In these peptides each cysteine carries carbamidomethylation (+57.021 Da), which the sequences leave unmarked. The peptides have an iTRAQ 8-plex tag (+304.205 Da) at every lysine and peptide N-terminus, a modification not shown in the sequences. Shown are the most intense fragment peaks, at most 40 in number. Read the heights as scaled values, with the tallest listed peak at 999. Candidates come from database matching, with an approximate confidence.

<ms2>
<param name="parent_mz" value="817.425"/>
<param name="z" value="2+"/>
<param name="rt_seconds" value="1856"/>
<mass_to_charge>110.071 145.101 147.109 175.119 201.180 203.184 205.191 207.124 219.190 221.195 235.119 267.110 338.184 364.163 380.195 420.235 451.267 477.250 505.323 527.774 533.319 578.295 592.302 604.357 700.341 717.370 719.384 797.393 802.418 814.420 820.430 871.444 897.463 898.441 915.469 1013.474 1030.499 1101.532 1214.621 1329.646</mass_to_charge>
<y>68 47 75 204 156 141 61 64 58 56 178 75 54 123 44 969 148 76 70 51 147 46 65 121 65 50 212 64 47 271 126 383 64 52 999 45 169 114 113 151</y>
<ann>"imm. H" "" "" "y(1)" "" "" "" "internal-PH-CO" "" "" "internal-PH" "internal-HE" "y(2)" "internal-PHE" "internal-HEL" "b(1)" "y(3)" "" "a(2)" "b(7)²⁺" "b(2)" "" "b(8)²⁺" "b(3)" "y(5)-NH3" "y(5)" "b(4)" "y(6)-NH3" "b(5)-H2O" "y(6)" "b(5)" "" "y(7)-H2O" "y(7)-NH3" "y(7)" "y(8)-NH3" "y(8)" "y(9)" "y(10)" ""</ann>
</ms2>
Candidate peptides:
  DIAN[Deamidated]TPHELYR (0.99)
Modified residues: deamidation on N4
Chemical formula: C65[13C]7H112N19[15N]O23
Cleavages seen: 10 of 10
Protein: Collagen alpha-2(VI) chain (COL6A2, A0A8C2NYL9)
Position in protein: 211-221
Taxon: Capra hircus
Order not fixed by the main ion series: none

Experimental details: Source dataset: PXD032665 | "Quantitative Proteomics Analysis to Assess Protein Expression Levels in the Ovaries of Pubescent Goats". Species: Capra hircus. The sample: strain: Anhui white goat; material: ovary; itraq mix: prepubertal and pubertal ovaries. The digest was prepared with trypsin. Mass spectrometer: Q Exactive HF.